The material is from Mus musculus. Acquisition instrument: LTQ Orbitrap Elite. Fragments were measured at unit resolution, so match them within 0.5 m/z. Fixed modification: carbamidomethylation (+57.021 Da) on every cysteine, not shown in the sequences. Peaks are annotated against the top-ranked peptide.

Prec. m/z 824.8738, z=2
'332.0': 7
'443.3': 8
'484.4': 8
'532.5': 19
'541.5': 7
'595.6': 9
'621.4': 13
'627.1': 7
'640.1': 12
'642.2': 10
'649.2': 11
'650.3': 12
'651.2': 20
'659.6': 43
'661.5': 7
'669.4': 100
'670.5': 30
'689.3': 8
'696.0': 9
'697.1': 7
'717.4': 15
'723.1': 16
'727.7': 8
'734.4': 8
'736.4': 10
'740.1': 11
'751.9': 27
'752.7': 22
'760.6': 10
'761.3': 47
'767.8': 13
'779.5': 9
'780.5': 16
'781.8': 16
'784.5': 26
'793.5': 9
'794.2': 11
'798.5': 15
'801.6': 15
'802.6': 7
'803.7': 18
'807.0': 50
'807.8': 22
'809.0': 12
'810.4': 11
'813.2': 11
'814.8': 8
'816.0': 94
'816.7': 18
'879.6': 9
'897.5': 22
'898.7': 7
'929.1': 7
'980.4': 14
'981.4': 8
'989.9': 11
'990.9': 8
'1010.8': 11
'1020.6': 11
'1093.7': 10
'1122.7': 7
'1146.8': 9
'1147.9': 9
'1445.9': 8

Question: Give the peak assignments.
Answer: 532.5 = y5+, 669.4 = y6+ +H, 784.5 = y7+ +D, 897.5 = y8+ +L, 1010.8 = y9+ +I, 659.6 = y11++ +CF, 781.8 = y13++ +ED, 332.0 = b3+ +SED, 980.4 = b8+, 621.4 = b5-H2O+, 734.4 = b6-H2O+, 816.0 = prec-H2O++, 670.5 = y6+ iso1, 898.7 = y8+ iso1, 981.4 = b8+ iso1

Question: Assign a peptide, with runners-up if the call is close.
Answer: SEDCFILDHGRDGK
Reliability: very high
Alternative assignments: none close

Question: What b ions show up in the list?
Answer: b3 and b8.

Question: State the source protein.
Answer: Gelsolin (Gsn, P13020), residues 326 to 339.

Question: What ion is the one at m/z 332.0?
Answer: That's b3+ at m/z 332.0, in other words the first 3 residues (SED), charge 1+.

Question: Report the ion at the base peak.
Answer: The signal at m/z 669.4 corresponds to y6+, namely the last 6 residues (HGRDGK), charge 1+.